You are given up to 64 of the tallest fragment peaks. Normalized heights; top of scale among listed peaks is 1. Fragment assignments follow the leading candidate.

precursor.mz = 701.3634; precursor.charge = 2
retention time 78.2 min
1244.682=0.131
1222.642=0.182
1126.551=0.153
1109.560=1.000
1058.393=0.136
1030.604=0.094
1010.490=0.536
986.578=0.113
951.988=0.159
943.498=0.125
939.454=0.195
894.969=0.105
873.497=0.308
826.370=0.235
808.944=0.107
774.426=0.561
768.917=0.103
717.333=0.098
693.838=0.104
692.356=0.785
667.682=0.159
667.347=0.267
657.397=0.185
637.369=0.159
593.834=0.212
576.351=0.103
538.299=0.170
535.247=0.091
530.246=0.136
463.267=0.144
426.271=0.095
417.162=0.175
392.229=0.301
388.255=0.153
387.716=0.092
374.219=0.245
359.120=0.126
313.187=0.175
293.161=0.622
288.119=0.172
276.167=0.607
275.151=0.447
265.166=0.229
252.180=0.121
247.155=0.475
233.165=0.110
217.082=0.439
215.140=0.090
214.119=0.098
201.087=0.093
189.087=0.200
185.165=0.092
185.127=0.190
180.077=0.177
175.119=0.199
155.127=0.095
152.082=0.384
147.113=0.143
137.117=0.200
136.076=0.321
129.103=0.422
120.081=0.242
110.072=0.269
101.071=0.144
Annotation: [(175.119, "y1"), (276.167, "y2"), (535.247, "y5"), (826.370, "y7"), (939.454, "y8"), (1010.490, "y9"), (1109.560, "y10"), (1222.642, "y11"), (180.077, "b1"), (293.161, "b2"), (392.229, "b3"), (463.267, "b4"), (576.351, "b5"), (1126.551, "b10"), (275.151, "b2-H2O"), (374.219, "b3-H2O"), (152.082, "a1"), (265.166, "a2"), (692.356, "prec-H2O²⁺"), (185.127, "internal AL"), (189.087, "internal DT-CO"), (217.082, "internal DT"), (101.071, "imm. Q"), (110.072, "imm. H"), (136.076, "imm. Y")]
Possible identities:
1. [+42.0106]-HLVALYQGSDTR, probability 70%
Neutral mass: 1400.712 Da

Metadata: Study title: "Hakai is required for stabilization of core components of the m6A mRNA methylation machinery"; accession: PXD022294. Species sampled: Drosophila melanogaster. Sample conditions: strain: S2R+; material: cells; silac mix: Hakai knockdown (heavy) vs lacZ control knockdown (light), forward. The peptides come from proteins digested with trypsin. How were the spectra acquired? On Q Exactive Plus, using HCD.